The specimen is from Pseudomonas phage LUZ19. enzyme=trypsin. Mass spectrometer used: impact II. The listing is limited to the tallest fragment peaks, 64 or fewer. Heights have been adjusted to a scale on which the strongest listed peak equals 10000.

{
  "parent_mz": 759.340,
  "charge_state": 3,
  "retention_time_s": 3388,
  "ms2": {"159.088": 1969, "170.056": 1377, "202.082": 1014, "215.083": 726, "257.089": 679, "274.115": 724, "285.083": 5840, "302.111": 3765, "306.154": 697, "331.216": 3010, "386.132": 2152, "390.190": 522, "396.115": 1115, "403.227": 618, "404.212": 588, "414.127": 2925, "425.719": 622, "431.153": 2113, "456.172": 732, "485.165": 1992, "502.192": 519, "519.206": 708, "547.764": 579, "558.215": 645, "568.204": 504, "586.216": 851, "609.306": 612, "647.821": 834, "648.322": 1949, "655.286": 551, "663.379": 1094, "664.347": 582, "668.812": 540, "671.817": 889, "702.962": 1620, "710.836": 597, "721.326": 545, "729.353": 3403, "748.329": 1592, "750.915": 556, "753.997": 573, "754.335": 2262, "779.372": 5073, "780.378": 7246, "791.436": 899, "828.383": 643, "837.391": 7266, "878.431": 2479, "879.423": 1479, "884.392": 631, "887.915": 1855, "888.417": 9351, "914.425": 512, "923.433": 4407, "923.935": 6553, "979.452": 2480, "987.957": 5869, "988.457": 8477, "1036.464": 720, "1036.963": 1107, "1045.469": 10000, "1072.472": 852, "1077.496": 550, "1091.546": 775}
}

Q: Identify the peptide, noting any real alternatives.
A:
* WDEATDTYSLNELEYDRR (very high)

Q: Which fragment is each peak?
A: 274.115 is a2; 302.111 is b2; 331.216 is y2; 431.153 is b3; 502.192 is b4; 547.764 is y8²⁺; 609.306 is y4; 647.821 is y10²⁺; 721.326 is y5-NH3; 729.353 is y11²⁺; 828.383 is y13-H2O²⁺; 837.391 is y13²⁺; 887.915 is y14²⁺; 914.425 is y15-H2O²⁺; 923.433 is y15²⁺; 923.935 is y15²⁺ iso1; 987.957 is y16²⁺; 988.457 is y16²⁺ iso1; 1036.464 is y17-H2O²⁺; 1036.963 is y17-NH3²⁺; 1045.469 is y17²⁺; 1077.496 is y8-NH3

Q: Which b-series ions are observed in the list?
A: b2, b3 and b4.

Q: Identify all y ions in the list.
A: y2, y4, y8, y10, y11, y13, y14, y15, y16 and y17.

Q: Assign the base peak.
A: For m/z 1045.469, the assignment is y17²⁺: the last 17 residues (DEATDTYSLNELEYDRR), charge 2+.

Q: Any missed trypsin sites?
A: 1, located after R17.